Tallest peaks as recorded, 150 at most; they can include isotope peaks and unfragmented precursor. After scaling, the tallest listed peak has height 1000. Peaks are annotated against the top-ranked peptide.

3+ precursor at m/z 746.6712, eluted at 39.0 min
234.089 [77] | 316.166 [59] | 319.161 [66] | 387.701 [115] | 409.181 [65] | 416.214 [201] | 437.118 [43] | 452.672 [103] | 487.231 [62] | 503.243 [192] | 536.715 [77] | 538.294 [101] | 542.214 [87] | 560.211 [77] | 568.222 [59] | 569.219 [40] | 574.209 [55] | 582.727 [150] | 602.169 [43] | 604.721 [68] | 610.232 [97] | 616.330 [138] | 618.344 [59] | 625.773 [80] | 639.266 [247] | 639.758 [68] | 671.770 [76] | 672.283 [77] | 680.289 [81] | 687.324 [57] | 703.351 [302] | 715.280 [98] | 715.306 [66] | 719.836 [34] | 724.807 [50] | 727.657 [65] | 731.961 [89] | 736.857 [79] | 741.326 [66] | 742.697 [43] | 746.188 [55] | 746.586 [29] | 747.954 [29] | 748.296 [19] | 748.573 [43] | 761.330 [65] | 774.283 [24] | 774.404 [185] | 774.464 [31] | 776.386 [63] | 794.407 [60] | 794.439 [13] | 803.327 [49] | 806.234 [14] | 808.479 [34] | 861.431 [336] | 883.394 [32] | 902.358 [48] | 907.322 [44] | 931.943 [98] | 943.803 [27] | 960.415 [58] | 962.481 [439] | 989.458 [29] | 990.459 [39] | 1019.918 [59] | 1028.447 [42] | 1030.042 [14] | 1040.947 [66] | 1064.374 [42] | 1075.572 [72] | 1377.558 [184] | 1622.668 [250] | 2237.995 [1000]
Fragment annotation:
y3 +DGK: 319.16
y4 +P: 416.21
y5 +S: 503.24
y6 +I: 616.33
y7 +S: 703.35
y8 +A: 774.40
y8(2+): 387.70
y9 +S: 861.43
y10 +T: 962.48
y11 +L: 1075.57
y11(2+): 538.29
y17(2+): 931.94
b7(2+): 452.67
b8 +C[Carbamidomethyl]: 1064.37
b11 +VLT: 1377.56
b14 +SAS: 1622.67
b17(2+) +ISP: 960.42
b11-H2O(2+): 680.29
b14-NH3(2+): 803.33
a2: 234.09
prec: 2238.00
Peptide call: TC[Carbamidomethyl]NNYNHC[Carbamidomethyl]VLTSASISPDGK
Match probability: 99%
Mass error: +3.4 ppm
Matched intensity: 57%
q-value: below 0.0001
Protein match: Uncharacterized protein (SAMN05444388_102506, A0A1M5JFT4)
Taxon: Flavobacterium johnsoniae

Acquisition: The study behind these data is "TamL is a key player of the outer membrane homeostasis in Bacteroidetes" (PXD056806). The sample was taken from Flavobacterium johnsoniae. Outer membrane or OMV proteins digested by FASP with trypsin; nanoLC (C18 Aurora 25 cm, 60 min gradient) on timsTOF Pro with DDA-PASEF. Protease for the digest: trypsin. Run on timsTOF Pro.